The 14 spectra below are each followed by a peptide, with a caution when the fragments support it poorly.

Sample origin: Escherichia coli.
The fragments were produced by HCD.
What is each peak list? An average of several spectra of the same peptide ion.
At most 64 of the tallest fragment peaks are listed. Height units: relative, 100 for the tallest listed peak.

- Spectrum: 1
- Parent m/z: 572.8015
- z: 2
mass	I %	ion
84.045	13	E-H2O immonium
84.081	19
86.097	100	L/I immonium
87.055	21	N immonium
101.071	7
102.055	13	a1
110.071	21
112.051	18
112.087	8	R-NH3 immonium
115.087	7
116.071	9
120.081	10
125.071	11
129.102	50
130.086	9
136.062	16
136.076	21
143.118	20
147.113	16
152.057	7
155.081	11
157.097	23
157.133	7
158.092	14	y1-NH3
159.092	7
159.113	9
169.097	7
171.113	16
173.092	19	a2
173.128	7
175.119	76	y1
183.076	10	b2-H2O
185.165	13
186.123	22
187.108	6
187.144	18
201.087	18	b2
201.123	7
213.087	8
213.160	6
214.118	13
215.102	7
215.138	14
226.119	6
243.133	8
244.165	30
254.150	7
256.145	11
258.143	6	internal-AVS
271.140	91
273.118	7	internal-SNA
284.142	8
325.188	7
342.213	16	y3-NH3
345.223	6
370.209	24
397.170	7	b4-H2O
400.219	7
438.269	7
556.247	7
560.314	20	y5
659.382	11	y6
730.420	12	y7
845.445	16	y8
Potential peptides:
* EAVDAVSNAIR	99%

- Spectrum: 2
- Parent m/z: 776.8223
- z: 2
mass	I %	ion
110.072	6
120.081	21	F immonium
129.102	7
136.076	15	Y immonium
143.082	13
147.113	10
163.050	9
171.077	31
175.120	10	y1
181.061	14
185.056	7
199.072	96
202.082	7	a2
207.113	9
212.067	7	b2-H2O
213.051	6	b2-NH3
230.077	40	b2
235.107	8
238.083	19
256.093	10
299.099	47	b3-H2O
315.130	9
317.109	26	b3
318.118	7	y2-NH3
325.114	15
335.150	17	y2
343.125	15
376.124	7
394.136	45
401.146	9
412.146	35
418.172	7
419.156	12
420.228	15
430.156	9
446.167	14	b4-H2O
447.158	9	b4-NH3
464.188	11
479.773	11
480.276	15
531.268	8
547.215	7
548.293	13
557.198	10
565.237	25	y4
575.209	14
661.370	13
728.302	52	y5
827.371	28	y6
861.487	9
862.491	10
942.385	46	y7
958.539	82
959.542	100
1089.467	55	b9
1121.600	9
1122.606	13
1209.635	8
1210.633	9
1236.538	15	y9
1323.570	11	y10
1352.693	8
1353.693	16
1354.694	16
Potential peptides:
* DNSFFDVYTEC[Carbamidomethyl]R	99%

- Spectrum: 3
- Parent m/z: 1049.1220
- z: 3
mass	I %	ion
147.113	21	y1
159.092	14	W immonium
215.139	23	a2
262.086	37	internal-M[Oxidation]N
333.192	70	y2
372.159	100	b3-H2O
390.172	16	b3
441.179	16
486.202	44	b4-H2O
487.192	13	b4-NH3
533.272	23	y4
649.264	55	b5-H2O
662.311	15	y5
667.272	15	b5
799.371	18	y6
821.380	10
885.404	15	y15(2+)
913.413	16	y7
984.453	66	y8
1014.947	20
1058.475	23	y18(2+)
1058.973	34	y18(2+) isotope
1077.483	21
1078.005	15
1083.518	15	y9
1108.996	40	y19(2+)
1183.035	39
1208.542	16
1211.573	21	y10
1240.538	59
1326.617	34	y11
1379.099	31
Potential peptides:
* ELM[Oxidation]NYDFTAQM[Oxidation]ENSLDQVANHEAEWK	99%

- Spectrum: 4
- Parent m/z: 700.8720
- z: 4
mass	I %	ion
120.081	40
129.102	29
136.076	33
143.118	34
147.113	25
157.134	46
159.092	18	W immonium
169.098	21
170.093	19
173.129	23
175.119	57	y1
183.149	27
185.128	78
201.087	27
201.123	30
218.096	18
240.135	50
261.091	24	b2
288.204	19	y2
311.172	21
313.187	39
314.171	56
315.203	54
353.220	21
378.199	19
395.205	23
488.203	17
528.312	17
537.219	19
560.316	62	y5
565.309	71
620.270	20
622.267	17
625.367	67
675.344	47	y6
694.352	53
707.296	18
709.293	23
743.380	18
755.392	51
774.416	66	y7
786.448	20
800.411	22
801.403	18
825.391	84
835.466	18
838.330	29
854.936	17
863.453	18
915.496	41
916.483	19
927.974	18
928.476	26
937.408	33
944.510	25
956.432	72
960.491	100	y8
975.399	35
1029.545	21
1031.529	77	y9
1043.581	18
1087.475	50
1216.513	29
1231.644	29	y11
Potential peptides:
* EMLGLTREEILNAVSLAWVDGQSLR	90%

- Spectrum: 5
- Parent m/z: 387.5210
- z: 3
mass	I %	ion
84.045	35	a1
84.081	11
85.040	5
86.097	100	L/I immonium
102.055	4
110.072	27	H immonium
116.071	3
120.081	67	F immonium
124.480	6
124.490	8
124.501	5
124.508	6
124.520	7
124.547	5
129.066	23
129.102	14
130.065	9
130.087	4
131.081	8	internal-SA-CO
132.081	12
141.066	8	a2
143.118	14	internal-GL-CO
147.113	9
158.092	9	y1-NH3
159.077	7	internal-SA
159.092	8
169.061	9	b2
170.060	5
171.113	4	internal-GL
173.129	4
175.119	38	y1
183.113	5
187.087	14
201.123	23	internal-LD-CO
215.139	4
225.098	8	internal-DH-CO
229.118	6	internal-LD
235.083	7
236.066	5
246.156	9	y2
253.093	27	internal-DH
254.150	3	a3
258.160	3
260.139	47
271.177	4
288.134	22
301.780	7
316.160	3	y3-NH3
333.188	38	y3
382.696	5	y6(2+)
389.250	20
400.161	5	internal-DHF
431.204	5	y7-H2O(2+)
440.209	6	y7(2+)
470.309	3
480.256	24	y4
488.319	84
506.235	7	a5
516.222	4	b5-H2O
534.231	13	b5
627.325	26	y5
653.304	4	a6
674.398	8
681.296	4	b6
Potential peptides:
* E[Glu->pyro-Glu]GLDHFFSAR	99%

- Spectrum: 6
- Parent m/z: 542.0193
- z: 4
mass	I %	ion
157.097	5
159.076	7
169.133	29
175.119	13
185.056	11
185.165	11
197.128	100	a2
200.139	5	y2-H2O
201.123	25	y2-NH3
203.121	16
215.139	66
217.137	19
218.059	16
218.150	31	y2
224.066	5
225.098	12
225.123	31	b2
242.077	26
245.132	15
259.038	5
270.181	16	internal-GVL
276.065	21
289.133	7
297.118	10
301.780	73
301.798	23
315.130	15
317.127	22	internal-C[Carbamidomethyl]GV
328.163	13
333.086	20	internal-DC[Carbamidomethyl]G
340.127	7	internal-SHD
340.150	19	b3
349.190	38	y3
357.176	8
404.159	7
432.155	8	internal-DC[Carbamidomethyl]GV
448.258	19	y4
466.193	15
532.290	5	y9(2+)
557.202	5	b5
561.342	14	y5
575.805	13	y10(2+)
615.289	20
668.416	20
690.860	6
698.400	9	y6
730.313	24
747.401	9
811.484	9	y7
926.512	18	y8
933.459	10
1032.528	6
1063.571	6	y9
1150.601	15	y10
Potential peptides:
* E[Glu->pyro-Glu]LDC[Carbamidomethyl]GVLM[Oxidation]VSHDLHLVMAK	99%

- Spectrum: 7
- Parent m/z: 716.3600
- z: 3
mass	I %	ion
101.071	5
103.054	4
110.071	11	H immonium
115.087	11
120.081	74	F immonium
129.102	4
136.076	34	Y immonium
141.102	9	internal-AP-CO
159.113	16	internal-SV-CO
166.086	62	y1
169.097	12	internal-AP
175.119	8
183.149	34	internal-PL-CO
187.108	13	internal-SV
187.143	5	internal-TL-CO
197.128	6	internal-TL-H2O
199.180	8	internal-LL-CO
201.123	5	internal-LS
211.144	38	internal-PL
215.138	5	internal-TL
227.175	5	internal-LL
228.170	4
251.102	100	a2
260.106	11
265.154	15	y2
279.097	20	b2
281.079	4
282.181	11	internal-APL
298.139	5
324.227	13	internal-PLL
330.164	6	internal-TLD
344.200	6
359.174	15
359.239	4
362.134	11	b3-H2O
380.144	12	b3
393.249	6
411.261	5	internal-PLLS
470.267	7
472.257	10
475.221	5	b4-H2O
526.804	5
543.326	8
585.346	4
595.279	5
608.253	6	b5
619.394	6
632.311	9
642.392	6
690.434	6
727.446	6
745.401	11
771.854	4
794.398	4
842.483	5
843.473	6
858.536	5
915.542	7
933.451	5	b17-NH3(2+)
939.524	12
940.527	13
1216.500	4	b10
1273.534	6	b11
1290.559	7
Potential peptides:
* DYTLDIHDENGKAPLLSVF	90%

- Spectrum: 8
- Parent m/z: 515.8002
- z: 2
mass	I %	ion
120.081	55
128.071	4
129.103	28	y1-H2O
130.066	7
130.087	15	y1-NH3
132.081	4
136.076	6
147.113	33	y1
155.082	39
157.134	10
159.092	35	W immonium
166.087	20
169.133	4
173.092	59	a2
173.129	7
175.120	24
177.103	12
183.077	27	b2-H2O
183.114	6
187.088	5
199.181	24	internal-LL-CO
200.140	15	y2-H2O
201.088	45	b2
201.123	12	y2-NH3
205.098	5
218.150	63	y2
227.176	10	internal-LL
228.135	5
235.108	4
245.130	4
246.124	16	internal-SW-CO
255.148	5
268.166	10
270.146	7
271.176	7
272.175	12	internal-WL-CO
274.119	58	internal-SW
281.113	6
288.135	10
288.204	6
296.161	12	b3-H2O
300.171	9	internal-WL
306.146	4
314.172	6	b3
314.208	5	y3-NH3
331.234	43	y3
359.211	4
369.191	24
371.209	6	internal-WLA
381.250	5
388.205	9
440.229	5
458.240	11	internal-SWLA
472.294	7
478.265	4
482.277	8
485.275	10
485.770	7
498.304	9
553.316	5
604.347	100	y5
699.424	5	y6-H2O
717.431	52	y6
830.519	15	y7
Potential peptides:
* EALLSWLAK	99%

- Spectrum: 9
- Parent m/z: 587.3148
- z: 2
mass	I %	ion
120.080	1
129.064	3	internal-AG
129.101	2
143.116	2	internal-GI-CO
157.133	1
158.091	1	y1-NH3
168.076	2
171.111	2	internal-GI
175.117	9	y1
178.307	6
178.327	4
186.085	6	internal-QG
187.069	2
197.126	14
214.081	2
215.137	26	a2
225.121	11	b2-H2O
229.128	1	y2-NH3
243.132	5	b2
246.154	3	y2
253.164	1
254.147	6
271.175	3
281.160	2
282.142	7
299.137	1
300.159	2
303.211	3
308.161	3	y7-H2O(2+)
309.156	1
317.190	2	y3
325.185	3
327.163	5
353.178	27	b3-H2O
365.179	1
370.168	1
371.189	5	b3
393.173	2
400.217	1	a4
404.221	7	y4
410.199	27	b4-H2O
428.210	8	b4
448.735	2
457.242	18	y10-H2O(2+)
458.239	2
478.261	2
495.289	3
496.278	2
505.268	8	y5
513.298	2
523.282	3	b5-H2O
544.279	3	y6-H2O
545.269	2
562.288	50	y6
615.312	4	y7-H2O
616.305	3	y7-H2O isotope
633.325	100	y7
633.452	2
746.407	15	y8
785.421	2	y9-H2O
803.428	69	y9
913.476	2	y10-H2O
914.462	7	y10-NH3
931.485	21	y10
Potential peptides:
* ELQGIAGTSAAR	99%

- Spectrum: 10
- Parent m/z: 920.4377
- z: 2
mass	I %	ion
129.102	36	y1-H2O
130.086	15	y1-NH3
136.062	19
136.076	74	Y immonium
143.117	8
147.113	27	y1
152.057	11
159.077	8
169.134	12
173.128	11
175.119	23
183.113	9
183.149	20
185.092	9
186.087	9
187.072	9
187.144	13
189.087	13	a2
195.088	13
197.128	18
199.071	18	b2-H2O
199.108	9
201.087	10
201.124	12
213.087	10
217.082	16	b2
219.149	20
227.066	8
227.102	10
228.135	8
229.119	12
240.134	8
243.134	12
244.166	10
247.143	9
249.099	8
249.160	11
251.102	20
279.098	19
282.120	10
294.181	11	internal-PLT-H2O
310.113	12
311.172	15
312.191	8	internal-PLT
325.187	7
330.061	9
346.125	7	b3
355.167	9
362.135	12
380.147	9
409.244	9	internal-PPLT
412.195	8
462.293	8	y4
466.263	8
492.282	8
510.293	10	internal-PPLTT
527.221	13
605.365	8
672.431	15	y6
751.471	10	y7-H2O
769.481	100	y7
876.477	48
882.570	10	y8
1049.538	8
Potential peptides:
* DTEDSSC[Carbamidomethyl]YIPPLTTIK	90%

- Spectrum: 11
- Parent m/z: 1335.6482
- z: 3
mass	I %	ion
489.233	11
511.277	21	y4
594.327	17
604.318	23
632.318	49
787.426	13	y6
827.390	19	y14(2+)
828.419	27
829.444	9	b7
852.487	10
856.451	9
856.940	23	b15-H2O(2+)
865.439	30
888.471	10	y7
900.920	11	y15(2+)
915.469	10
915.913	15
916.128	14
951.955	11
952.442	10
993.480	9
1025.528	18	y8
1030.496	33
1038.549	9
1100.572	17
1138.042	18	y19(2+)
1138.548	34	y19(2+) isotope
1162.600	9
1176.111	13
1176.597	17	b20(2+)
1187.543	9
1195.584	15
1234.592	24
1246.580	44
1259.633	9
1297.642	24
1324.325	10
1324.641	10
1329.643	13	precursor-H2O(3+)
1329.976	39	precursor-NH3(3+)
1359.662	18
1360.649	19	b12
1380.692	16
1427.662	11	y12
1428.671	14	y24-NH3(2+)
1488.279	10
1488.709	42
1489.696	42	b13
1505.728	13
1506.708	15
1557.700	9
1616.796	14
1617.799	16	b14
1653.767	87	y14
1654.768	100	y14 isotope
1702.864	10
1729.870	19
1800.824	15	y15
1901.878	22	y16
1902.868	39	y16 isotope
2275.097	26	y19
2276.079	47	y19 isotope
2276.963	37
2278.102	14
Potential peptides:
* DRFN[Deamidated]VPVSDTDIEKLPYITFPEGSEEHTYLHAQR	50%
* DRFNVPVSDTDIEKLPYITFPEGSEEHTYLHAQ[Deamidated]R	40%

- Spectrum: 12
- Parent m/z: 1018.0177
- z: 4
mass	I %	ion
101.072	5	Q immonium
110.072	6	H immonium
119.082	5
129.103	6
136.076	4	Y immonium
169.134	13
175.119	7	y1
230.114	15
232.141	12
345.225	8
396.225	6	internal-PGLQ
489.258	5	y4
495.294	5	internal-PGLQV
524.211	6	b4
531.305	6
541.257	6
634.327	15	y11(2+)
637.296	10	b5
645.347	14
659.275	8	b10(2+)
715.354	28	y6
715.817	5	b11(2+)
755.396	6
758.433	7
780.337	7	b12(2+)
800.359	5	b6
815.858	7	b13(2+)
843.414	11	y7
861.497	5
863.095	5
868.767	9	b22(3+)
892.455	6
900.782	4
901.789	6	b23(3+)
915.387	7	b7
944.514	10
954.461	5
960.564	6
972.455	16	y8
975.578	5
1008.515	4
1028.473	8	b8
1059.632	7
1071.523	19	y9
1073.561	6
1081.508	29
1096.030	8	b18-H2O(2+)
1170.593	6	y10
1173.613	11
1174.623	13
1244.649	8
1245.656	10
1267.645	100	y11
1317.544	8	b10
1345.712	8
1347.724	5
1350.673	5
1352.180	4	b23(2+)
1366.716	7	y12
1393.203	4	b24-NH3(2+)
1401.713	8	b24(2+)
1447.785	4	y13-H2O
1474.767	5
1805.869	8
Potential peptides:
* EEQHLYDLC[Carbamidomethyl]ELEALSLKHPGLQVVPVVEQPEAGWR	99%

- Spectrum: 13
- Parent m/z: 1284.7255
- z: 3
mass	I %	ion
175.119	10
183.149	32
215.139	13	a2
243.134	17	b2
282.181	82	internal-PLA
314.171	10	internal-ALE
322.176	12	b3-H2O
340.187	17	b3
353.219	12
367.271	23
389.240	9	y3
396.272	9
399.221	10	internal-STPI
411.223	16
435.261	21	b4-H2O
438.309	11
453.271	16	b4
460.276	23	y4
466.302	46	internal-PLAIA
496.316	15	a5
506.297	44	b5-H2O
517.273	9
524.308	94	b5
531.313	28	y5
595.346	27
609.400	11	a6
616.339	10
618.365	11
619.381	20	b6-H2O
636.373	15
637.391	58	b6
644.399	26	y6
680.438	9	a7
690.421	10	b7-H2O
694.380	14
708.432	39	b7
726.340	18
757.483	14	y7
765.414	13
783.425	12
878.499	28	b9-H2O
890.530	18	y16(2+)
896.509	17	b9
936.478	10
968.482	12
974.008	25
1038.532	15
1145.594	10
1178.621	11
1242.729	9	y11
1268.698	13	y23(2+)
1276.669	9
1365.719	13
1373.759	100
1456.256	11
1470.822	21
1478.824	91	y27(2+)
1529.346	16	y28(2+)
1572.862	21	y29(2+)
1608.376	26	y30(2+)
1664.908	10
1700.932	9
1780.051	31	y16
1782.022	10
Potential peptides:
* ELPLAIASTPIPLGQSQDIQPLVEVEKEVILAALEK	99%

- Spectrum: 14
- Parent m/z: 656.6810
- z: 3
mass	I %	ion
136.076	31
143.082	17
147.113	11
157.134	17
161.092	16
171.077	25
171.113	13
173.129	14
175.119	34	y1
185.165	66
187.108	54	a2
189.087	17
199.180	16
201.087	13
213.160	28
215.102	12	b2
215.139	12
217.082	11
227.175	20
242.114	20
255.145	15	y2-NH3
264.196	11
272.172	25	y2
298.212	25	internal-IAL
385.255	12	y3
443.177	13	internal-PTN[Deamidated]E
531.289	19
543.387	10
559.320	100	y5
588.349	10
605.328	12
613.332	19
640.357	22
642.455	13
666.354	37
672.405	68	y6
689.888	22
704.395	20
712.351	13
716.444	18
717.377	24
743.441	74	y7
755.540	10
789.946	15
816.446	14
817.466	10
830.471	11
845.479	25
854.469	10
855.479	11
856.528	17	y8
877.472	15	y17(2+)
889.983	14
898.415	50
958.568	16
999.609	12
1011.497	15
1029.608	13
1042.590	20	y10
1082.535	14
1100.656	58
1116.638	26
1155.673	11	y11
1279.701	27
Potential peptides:
* DVPTN[Deamidated]EGVLGEIALSSLPR	99%